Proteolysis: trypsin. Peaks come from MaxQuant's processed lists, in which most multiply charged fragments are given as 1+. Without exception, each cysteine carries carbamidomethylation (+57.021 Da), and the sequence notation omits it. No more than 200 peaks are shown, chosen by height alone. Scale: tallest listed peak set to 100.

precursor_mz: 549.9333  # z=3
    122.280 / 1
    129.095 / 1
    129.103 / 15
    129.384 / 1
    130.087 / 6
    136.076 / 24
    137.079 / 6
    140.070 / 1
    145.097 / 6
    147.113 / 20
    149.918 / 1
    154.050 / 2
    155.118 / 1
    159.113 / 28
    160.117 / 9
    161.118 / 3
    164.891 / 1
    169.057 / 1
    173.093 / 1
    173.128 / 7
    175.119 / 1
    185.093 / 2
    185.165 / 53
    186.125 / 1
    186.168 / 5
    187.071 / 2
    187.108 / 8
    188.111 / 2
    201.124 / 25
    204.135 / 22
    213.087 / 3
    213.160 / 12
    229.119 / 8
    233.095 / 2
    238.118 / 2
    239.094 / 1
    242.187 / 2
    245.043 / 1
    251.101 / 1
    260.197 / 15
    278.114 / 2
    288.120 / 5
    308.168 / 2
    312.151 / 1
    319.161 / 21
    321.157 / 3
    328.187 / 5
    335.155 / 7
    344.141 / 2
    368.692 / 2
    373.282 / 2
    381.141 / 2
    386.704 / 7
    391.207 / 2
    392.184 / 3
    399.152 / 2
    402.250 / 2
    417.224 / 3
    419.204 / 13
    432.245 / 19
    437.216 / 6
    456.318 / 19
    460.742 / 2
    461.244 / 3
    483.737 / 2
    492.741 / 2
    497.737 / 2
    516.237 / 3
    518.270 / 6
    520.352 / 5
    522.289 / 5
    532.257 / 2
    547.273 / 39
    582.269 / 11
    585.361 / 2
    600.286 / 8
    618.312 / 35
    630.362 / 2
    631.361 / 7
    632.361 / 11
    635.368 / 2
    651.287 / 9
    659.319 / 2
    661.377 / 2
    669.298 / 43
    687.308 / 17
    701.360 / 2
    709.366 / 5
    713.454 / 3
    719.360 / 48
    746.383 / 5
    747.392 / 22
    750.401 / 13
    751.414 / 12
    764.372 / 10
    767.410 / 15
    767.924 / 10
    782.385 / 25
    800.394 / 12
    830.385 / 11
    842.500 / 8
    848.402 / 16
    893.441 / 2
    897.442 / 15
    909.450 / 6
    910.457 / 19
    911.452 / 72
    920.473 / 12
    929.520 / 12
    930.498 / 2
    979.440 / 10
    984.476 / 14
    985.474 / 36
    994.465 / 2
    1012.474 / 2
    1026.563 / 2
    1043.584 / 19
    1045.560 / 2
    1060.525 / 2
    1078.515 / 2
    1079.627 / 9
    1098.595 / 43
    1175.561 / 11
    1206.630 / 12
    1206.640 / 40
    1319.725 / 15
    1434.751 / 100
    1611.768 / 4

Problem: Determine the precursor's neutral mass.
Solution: 1646.778 Da; that is (m/z − 1.00728) times 3.

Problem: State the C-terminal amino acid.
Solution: Lysine (K).

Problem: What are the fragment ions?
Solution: 147.113 [y1 +K] | 204.135 [y2 +G] | 319.161 [y3 +D] | 432.245 [y4 +L] | 547.273 [y5 +D] | 618.312 [y6 +A] | 719.360 [y7 +T] | 848.402 [y8 +E] | 187.071 [b2 +EG] | 437.216 [b4 +IH] | 687.308 [b6 +YS] | 800.394 [b7 +I] | 129.103 [y1-H2O] | 130.087 [y1-NH3] | 186.125 [y2-H2O] | 187.108 [y2-NH3] | 830.385 [y8-H2O] | 419.204 [b4-H2O] | 582.269 [b5-H2O] | 669.298 [b6-H2O] | 335.155 [b6-H2O++] | 782.385 [b7-H2O] | 1012.474 [b9-H2O] | 659.319 [a6] | 288.120 [int. TAD] | 136.076 [Imm-Y] | 137.079 [Imm-Y isotope] | 188.111 [y2-NH3 isotope]

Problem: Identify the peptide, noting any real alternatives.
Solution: EGIHYSIETADLDGK, probability 99%

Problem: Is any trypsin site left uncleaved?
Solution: None.

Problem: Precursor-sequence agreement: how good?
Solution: With a calculated m/z of 549.9335, the error comes to -0.4 ppm.

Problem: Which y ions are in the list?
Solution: y1, y2, y3, y4, y5, y6, y7 and y8.